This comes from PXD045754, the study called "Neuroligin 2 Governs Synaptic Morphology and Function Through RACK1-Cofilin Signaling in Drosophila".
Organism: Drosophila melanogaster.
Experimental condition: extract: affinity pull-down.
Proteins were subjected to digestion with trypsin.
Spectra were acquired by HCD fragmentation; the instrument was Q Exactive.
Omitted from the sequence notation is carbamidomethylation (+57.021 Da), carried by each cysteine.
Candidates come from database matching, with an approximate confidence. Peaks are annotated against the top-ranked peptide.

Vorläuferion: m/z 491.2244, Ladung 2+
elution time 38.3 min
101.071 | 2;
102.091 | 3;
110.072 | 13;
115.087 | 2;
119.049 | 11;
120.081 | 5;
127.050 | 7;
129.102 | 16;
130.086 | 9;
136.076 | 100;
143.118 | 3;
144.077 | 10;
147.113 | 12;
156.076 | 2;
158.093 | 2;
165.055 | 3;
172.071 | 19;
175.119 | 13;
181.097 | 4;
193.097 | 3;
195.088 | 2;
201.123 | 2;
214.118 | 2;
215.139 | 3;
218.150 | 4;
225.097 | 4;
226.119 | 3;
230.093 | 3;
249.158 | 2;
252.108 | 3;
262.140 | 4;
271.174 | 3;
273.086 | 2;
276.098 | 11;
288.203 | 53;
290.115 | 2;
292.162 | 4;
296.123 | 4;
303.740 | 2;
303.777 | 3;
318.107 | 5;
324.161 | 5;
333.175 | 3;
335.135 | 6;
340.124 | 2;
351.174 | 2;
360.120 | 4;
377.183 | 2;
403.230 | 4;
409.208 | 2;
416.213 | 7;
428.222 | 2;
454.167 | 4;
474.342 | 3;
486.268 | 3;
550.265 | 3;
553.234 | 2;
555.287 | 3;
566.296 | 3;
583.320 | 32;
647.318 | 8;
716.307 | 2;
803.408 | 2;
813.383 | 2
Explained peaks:
ion	m/z
imm(Y)	136.076
y2	288.203
y5-CH4SO	583.320
b2	172.071
y1	175.119
a2	144.077
y5	647.318
b3	335.135
b3-NH3	318.107
y5++	324.161
y5-CH4SO++	292.162
internal PM[Oxidation]D	360.120
y3	403.230
y4-CH4SO	486.268
y2-NH3	271.174
y4	550.265
y1-NH3	158.093
y7-CH4SO	803.408
Peptide: NGYPM[Oxidation]DIR
Confidence: 99%
Modified residues: oxidation on M5
Molecular formula: C41H64N12O14S
Precursor mass error: -4.4 ppm
Organism: Drosophila melanogaster
Stretches of unproven order: N1-G2